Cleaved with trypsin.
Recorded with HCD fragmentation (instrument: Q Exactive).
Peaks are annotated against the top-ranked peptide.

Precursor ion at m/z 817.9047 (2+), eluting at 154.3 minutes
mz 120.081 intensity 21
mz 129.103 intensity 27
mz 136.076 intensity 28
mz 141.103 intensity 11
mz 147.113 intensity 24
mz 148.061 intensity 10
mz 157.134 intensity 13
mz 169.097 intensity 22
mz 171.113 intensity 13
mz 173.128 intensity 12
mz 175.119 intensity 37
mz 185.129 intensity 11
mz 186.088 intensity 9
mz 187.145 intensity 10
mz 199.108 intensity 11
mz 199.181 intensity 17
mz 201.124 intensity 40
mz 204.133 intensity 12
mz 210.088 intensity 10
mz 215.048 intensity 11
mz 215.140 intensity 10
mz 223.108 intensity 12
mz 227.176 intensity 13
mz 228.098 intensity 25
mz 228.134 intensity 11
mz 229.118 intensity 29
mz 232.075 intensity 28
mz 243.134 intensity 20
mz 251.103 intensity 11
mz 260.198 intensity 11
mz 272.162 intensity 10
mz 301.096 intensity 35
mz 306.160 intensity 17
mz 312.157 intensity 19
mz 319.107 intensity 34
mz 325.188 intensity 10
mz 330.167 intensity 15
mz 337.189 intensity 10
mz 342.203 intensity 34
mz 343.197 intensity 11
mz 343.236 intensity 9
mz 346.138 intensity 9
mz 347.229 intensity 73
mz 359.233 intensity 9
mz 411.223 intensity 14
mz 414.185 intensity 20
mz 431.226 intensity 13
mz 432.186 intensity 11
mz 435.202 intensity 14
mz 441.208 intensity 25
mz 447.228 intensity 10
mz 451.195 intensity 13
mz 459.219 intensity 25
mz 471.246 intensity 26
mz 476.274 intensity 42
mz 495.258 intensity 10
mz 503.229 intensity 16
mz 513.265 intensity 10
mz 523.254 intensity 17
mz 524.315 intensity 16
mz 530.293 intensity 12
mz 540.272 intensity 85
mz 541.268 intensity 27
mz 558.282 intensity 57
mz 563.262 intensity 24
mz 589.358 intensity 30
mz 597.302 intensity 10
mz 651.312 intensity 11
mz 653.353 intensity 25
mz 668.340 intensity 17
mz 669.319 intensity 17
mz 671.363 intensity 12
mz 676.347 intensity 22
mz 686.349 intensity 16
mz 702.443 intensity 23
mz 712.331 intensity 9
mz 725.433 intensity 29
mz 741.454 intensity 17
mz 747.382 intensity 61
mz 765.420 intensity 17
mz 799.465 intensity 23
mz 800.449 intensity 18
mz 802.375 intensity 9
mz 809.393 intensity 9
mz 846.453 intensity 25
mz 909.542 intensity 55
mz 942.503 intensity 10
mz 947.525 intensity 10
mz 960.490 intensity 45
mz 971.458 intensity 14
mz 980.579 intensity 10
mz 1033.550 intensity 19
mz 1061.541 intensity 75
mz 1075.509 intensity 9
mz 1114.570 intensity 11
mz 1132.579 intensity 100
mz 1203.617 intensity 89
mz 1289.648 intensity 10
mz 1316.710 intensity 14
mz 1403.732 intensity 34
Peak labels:
175.119  y1
306.160  y2
435.202  y3
563.262  y4
676.347  y5
747.382  y6
846.453  y7
960.490  y8
1061.541  y9
1132.579  y10
1203.617  y11
1316.710  y12
1403.732  y13
232.075  b2
319.107  b3
503.229  b5
1114.570  y10-H2O
558.282  y10-NH3^2
301.096  b3-H2O
414.185  b4-H2O
809.393  p-NH3^2
272.162  internal SLA
343.197  internal SLAA
Shortlist:
1. AC[+57.0215]SLAATNVALQEMR (very high, 99%)
Mods: carbamidomethylation on C2; Chemical formula: C66H115N21O23S2; Precursor error: +2.0 ppm; Bonds covered: 13 of 14